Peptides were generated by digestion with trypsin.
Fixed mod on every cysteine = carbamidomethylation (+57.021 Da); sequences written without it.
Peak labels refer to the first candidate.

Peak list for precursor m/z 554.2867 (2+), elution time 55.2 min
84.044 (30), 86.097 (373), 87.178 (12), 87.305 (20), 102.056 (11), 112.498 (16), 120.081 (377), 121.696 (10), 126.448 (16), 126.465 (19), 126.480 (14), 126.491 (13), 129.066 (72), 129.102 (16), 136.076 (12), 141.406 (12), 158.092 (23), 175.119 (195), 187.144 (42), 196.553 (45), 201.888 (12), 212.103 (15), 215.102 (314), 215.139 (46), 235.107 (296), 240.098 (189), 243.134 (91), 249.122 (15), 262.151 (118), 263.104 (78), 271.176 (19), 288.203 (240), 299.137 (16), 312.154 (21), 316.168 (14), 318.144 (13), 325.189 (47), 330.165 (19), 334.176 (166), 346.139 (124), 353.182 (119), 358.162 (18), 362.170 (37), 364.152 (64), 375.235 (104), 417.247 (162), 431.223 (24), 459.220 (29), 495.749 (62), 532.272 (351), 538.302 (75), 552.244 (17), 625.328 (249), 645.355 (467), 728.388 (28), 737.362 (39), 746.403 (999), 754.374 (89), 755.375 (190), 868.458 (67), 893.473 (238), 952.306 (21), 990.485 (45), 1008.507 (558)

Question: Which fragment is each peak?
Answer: 84.044 imm E-H2O | 86.097 imm L/I | 102.056 imm E | 120.081 imm F | 158.092 y1-NH3+ | 175.119 y1+ | 187.144 int TI-CO | 215.102 b2+ | 215.139 int TI | 235.107 int N[+0.9840]F-CO | 243.134 int EI | 249.122 int FT | 263.104 int N[+0.9840]F | 271.176 y2-NH3+ | 288.203 y2+ | 312.154 int TID-H2O | 330.165 int TID | 334.176 a3+ | 346.139 int N[+0.9840]FT-H2O | 358.162 int IDE | 362.170 b3+ | 364.152 int N[+0.9840]FT | 417.247 y3+ | 495.749 y8-H2O++ | 532.272 y4+ | 645.355 y5+ | 728.388 y6-H2O+ | 746.403 y6+ | 893.473 y7+ | 990.485 y8-H2O+ | 1008.507 y8+

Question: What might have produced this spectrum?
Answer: VN[+0.9840]FTIDEIR
Estimated probability: 0.99
Other possibilities: -

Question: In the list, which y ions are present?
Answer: y1, y2, y3, y4, y5, y6, y7 and y8.

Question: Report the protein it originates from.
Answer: Elongation factor 2 (SMACR_00852, A0A8S9A7J5), residues 2 to 10.

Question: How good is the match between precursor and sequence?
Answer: Error in ppm: -1.8 (calculated m/z 554.2877).

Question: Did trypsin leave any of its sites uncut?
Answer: Missed sites: 0.